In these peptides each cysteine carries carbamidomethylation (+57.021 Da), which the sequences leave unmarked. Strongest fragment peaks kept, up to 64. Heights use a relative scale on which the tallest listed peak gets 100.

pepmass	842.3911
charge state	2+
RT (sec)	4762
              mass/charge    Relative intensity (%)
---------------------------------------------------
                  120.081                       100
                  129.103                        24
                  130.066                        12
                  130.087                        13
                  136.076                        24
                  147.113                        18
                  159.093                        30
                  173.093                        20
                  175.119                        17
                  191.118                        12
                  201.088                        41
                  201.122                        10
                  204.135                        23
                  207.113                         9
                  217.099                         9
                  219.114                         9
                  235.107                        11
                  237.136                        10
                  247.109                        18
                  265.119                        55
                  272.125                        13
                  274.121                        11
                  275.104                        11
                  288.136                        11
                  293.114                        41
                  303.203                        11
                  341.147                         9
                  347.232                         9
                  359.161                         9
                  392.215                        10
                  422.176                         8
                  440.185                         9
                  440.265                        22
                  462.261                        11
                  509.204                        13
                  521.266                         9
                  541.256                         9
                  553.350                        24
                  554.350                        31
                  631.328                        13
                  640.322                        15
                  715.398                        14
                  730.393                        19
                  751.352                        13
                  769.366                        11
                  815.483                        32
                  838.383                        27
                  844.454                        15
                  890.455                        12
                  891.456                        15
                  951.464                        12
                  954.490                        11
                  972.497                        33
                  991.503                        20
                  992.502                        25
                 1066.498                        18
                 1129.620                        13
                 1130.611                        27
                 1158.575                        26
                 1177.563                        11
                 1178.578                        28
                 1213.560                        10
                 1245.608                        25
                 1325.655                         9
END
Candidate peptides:
1. QDNLFDISTEEGSTK | strong
PTMs: none
Molecular formula: C70H110N18O30
Calculated monoisotopic mass: 1682.7635 Da
Error: +2.4 ppm
Share of listed intensity explained: 22%
Bonds covered: 8 of 14
Taxon: Homo sapiens
Specificity: one end was not made by the enzyme
Order not fixed by the main ion series: Q1-L4, T9-E10, G12-T14
Ion assignments: 147.113 = y1; 392.215 = y4; 521.266 = y5; 751.352 = y7; 838.383 = y8; 951.464 = y9; 1066.498 = y10; 1213.560 = y11; 129.103 = y1-H2O; 130.087 = y1-NH3; 769.366 = y14-H2O^2+; 120.081 = F immonium

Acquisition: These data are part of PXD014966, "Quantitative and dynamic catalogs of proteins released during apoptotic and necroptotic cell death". The specimen is from Homo sapiens. Conditions of this sample: time: 7 h; method: label-free. Cleavage enzyme: trypsin. Fragmentation used: HCD.